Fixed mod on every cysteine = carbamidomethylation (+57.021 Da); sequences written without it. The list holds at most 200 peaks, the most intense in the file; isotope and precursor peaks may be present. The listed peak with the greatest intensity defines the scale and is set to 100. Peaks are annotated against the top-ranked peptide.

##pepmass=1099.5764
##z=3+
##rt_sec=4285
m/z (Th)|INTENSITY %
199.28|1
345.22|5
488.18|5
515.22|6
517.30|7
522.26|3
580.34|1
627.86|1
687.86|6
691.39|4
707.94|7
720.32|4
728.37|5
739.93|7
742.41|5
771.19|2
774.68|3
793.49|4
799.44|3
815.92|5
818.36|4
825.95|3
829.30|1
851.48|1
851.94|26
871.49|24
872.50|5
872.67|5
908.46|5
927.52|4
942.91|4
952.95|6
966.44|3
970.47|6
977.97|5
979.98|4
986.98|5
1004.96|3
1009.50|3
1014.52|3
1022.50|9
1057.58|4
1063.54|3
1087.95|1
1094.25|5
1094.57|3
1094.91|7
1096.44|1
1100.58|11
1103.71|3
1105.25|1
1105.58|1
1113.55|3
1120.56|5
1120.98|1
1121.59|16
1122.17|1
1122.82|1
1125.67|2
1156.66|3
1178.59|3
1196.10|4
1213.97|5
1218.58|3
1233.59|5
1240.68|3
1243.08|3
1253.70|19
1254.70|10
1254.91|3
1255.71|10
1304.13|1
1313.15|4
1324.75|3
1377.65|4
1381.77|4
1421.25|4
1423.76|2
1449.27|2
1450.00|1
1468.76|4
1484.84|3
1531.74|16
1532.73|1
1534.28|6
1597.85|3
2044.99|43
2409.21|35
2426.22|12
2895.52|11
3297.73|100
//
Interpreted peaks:
  345.22 y3
  517.30 y5
  871.49 y9
  1057.58 y11
  1156.66 y12
  1253.70 y13
  1324.75 y14
  1381.77 y15
  691.39 y15^2
  1014.52 y31^3
  818.36 b8
  986.98 b20^2
  1022.50 b21^2
  1120.56 b23^2
  2426.22 b25
  825.95 y18-NH3^2
  970.47 b10-H2O
  977.97 b20-H2O^2
  2409.21 b25-NH3
  872.50 y9 13C
  1254.70 y13 13C
  1255.71 y13 13C2
Best hit: AIAM(ox)GQTEGLSRGLEVANTGAPVSVPVGTATLGR (0.90)
Chemical formula: C139H238N42O48S | Calculated mass: 3295.7194 Da | Share of listed intensity explained: 30% | Measured neutral mass: 3295.707 Da

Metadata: The protease here was trypsin. Instrument for these spectra: timsTOF Pro.